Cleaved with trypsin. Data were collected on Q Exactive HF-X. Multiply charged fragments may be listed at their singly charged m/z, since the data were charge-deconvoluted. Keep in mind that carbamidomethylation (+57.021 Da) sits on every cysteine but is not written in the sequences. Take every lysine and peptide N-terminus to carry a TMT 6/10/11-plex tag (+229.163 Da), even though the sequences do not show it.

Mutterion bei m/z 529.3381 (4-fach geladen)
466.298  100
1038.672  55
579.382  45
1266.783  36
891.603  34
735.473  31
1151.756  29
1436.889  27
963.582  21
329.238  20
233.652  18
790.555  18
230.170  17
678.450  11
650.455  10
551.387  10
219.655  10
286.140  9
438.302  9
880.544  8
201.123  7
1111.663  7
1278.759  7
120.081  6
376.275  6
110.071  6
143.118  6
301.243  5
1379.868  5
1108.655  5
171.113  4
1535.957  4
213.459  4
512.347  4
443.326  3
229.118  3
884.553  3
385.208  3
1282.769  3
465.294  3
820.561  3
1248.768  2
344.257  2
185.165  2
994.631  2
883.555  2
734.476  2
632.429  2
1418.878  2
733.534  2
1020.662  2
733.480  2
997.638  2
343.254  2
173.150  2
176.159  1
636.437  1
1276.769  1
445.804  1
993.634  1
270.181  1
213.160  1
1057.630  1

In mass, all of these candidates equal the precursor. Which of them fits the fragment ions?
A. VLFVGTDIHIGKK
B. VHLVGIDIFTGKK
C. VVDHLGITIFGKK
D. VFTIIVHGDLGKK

(B)
Matches (b and y ions) = 4 for A, 17 for B, 6 for C and 4 for D.

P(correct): 99%
Peaks accounted for: {"110.07": "Imm-H", "120.08": "Imm-F", "143.12": "int(GI-CO)", "171.11": "int(GI)", "185.17": "int(LV-CO)", "201.12": "int(ID-CO)", "213.16": "int(LV)", "229.12": "int(ID)", "230.17": "cleaved tag", "233.65": "b2++", "270.18": "int(LVG)", "286.14": "int(GID)", "301.24": "a1", "329.24": "b1", "376.28": "y1", "385.21": "int(VGID)", "438.30": "a2", "466.30": "b2", "551.39": "a3", "579.38": "b3", "650.46": "a4", "678.45": "b4", "733.53": "y2", "735.47": "b5", "790.56": "y3", "884.55": "y12-H2O++", "891.60": "y4", "963.58": "b7", "1020.66": "y5-H2O", "1038.67": "y5", "1151.76": "y6", "1248.77": "y7-H2O", "1266.78": "y7", "1379.87": "y8", "1418.88": "y9-H2O", "1436.89": "y9", "1535.96": "y10"}